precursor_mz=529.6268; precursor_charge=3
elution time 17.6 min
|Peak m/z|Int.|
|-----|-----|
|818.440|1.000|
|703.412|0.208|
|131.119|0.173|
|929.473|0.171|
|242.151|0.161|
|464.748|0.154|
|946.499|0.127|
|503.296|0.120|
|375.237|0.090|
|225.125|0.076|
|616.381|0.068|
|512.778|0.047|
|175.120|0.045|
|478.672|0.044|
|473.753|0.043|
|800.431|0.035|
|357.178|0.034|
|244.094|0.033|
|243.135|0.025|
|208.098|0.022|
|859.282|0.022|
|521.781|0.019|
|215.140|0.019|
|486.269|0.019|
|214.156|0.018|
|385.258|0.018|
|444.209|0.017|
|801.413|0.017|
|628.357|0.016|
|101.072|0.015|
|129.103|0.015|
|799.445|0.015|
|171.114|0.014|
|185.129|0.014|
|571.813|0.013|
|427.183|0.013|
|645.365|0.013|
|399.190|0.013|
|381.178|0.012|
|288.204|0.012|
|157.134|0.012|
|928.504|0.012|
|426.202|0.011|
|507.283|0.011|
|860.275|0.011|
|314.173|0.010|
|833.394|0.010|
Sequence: LAM[Oxidation]IETLDNGKPIR - probable, 90%
Modifications: oxidation on M3
Formula: C68H119N19O22S
Backbone bonds with an ion: 7 of 13
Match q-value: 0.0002
Protein's organism: Acididesulfobacillus acetoxydans
Neutral mass: 1585.859 Da
Peak identities:
| m/z | ion |
|---|---|
| 157.134 | a2 |
| 175.120 | y1 |
| 185.129 | b2 |
| 288.204 | y2 |
| 385.258 | y3 |
| 571.813 | y10++ |
| 628.357 | y11++ |
| 799.445 | y7 |

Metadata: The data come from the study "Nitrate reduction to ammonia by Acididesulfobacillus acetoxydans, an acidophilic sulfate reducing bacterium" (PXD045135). Sample species: Acididesulfobacillus acetoxydans. Acididesulfobacillus acetoxydans, an acidophilic sulfate reducer, was grown with nitrate or sulfate as electron acceptor to find enzymes of dissimilatory nitrate reduction to ammonium. Comparative proteomics of four biological replicates per condition was performed. Sample conditions: strain: DSM 29876; material: cells; medium: anoxic basal medium with glycerol and yeast extract; time: mid-exponential phase; treatment: nitrate as electron acceptor (20 mM nitrate). The sample was digested using trypsin. The peptide ions were fragmented by HCD; the mass spectrometer was Orbitrap Exploris 480.